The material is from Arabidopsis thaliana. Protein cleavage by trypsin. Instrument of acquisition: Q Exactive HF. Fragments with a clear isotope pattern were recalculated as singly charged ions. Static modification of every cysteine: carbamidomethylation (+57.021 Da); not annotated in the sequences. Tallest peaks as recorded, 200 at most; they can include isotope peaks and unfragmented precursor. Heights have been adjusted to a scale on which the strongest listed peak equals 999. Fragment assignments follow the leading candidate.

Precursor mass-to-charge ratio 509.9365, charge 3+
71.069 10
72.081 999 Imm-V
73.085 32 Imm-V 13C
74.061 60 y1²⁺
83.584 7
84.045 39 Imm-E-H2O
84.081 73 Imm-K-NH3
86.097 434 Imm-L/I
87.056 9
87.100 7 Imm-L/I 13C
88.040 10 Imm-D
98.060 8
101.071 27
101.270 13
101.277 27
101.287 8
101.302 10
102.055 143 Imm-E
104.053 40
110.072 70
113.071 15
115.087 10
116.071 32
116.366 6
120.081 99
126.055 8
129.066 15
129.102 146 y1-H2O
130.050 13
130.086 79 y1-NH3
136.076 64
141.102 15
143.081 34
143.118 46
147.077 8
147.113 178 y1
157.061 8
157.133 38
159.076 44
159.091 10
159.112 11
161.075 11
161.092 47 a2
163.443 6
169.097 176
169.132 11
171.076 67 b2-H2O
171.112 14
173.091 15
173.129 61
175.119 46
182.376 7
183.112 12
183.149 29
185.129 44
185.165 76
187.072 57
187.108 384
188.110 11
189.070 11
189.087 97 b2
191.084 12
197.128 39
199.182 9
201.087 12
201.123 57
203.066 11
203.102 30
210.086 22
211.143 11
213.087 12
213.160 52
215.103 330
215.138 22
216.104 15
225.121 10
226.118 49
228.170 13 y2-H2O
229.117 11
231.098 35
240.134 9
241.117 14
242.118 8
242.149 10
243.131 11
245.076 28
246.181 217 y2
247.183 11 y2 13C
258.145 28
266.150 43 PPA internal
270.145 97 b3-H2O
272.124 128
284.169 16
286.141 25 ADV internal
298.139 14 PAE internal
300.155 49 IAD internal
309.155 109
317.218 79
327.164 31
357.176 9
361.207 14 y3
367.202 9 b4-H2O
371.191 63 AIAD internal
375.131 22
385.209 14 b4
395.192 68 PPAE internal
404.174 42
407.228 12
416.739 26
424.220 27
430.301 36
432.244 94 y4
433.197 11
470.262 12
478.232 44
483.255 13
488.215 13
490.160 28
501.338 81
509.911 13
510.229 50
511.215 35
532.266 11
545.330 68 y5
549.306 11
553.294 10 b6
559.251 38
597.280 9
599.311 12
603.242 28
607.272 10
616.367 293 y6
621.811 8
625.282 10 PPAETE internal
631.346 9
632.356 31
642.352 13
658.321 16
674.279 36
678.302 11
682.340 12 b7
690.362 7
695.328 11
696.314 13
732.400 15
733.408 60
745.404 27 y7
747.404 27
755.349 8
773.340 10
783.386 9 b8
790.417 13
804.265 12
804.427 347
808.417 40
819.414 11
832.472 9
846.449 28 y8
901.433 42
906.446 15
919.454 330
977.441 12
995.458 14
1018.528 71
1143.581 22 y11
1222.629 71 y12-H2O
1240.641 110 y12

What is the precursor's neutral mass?
Using (m/z − 1.00728) × 3, the mass is 1526.788 Da.

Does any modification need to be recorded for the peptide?
None.

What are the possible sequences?
STVPPAETEAIADVK, probability 99%

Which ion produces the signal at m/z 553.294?
m/z 553.294 is b6: the first 6 residues (STVPPA), charge 1+.

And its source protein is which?
Is a member of the PF|00364 Biotin-requiring enzymes family (BLP1, Q8VZ68), residues 59 to 73 (other genes whose proteins hold it: 1).

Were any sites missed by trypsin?
It has none.